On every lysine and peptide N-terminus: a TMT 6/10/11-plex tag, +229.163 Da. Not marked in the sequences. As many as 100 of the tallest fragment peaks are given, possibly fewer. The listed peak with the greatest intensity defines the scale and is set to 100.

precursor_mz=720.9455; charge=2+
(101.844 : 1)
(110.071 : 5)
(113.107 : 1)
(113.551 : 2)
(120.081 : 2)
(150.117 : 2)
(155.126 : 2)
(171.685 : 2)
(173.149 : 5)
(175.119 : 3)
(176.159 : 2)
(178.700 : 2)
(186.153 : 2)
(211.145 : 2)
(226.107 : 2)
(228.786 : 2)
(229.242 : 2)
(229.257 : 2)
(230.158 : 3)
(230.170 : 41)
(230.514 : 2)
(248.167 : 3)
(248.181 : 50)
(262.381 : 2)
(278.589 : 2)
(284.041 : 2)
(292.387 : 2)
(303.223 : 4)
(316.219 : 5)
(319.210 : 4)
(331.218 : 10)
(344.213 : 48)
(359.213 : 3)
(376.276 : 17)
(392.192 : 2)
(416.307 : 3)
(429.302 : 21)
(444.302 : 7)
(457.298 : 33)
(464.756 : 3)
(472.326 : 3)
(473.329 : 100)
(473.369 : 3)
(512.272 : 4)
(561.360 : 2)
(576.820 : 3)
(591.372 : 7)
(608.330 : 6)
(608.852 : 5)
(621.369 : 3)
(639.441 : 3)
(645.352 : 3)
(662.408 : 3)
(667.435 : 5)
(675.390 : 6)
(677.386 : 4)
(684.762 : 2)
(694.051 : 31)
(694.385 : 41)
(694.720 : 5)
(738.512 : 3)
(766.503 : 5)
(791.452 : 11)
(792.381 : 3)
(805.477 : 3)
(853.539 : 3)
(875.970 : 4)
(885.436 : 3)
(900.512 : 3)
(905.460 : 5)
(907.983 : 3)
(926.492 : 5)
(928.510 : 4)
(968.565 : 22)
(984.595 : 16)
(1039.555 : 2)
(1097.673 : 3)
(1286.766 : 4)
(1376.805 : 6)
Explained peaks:
- 376.276: y1 +K
- 473.329: y2 +P
- 675.390: y4 +SD
- 984.595: y7 +PLV
- 1097.673: y8 +I
- 344.213: b1 +N
- 457.298: b2 +I
- 667.435: b4 +PL
- 766.503: b5 +V
- 853.539: b6 +S
- 968.565: b7 +D
- 316.219: a1
- 429.302: a2
- 639.441: a4
- 738.512: a5
- 211.145: IP internal
- 512.272: PLVSD internal
- 230.170: cleaved tag
Plausible peptides:
1) NIPLVSDPK	99%
Modified residues: only the fixed ones
Calculated mass: 1439.8754 Da
Mass error: +0.8 ppm
Share of listed intensity explained: 51%
Backbone bonds with an ion: 7 of 8
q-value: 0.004
Measured neutral mass: 1439.876 Da

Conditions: Sample: Canis lupus familiaris. Recorded for this sample: strain: MDCK-II. For digestion, trypsin was used. The experiment used Orbitrap Fusion Lumos as its mass spectrometer.